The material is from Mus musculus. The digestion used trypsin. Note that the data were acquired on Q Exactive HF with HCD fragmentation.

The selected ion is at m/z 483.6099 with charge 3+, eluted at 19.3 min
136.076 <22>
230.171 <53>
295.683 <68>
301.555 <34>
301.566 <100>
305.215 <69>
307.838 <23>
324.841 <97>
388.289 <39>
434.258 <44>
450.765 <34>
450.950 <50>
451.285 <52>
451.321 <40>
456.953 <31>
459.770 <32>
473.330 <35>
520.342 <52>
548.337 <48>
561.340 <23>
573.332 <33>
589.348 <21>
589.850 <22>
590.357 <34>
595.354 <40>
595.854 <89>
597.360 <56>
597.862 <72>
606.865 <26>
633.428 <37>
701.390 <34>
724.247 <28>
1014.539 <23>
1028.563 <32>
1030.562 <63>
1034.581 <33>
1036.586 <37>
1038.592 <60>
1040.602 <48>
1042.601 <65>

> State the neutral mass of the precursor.
1447.808 Da. Working: subtract the proton mass 1.00728 from the m/z, then multiply by 3.

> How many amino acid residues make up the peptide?
The peptide has 7 residues.

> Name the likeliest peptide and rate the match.
[TMTpro]-ERAGLS[Phospho]K[TMTpro]
Posterior probability: 99%
Could also be: none close

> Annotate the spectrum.
295.68 -> b2++; 305.22 -> intact tag; 434.26 -> b1; 450.77 -> b6-H3PO4++; 450.95 -> prec-H3PO4+++; 451.29 -> prec-H3PO4+++ M+1; 451.32 -> y1; 520.34 -> y2-H3PO4; 573.33 -> b2-NH3; 590.36 -> b2; 633.43 -> y3-H3PO4; 701.39 -> b4-NH3

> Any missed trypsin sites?
1 altogether: after R2.

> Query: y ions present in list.
y1.

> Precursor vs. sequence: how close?
The computed m/z is 483.6088; the error is therefore +2.3 ppm.